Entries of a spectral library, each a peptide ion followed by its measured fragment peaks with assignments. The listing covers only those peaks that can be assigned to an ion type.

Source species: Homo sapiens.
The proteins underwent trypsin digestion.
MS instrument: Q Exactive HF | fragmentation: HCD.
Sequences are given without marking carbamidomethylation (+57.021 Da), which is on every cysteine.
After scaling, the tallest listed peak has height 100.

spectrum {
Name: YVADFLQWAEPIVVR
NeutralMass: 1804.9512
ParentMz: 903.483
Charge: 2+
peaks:
120.081: 48 [F immonium]
136.076: 50 [Y immonium]
171.113: 6 [internal VA]
175.119: 29 [y1]
235.144: 60 [a2]
261.160: 9 [internal FL]
263.101: 13 [internal DF]
263.139: 37 [b2]
274.187: 11 [y2]
334.139: 22 [internal ADF]
373.257: 9 [y3]
376.188: 6 [internal DFL]
447.225: 14 [internal ADFL]
449.205: 16 [b4]
540.301: 7 [y9-H2O++]
568.273: 9 [a5]
583.393: 74 [y5]
596.269: 8 [b5]
712.437: 21 [y6]
783.473: 69 [y7]
969.552: 100 [y8]
1080.585: 27 [y9-NH3]
1097.609: 81 [y9]
1210.692: 52 [y10]
1357.770: 17 [y11]
1472.796: 14 [y12]
1543.833: 26 [y13]
}
How sure: confident

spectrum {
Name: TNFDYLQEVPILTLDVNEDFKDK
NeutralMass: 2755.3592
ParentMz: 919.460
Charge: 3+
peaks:
120.081: 40 [F immonium]
129.102: 17 [y1-H2O]
136.076: 44 [Y immonium]
183.149: 40 [internal PI-CO]
199.071: 17 [b2-NH3]
211.144: 32 [internal PI]
216.097: 100 [b2]
242.149: 17 [internal LQ]
258.108: 21 [internal QE]
262.118: 23 [internal NF]
324.228: 21 [internal PIL]
339.167: 14 [internal QEV-H2O]
357.177: 31 [internal QEV]
363.168: 23 [b3]
371.194: 25 [internal LQE]
461.168: 21 [b4-NH3]
478.192: 17 [b4]
537.305: 16 [y4]
641.262: 18 [b5]
652.326: 20 [y5]
754.335: 17 [b6]
823.936: 38 [y14++]
895.419: 36 [y7]
994.497: 18 [y8]
1109.507: 25 [y9]
1110.519: 29 [b9]
1222.609: 17 [y10]
1323.645: 44 [y11]
1436.726: 25 [y12]
1646.848: 88 [y14]
1647.872: 91 [b14]
}
How sure: confident

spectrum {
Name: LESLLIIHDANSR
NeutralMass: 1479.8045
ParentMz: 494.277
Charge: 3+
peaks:
158.092: 21 [y1-NH3]
175.119: 82 [y1]
215.139: 88 [a2]
243.134: 39 [b2]
312.156: 29 [b3-H2O]
330.166: 20 [b3]
350.163: 44 [y6++]
447.231: 25 [y4]
562.256: 52 [y5]
699.318: 100 [y6]
812.399: 78 [y7]
925.484: 46 [y8]
}
How sure: confident

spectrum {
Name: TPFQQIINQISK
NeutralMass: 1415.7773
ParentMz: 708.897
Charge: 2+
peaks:
120.081: 100 [F immonium]
129.102: 46 [y1-H2O]
130.086: 19 [y1-NH3]
147.113: 32 [y1]
171.113: 46 [a2]
199.108: 36 [b2]
217.133: 16 [internal PF-CO]
228.135: 17 [internal IN]
234.144: 45 [y2]
242.149: 14 [internal QI]
243.109: 11 [internal NQ]
245.128: 14 [internal PF]
276.135: 20 [internal FQ]
346.174: 11 [b3]
347.228: 17 [y3]
356.193: 15 [internal INQ]
469.280: 10 [internal QIIN]
474.234: 15 [b4]
501.244: 17 [internal PFQQ]
589.332: 36 [y5]
602.291: 21 [b5]
614.332: 12 [internal PFQQI]
658.380: 11 [y11++]
702.412: 42 [y6]
715.381: 19 [b6]
815.498: 31 [y7]
828.465: 18 [b7]
926.533: 15 [y8-NH3]
943.558: 32 [y8]
1071.621: 21 [y9]
1218.691: 26 [y10]
}
How sure: confident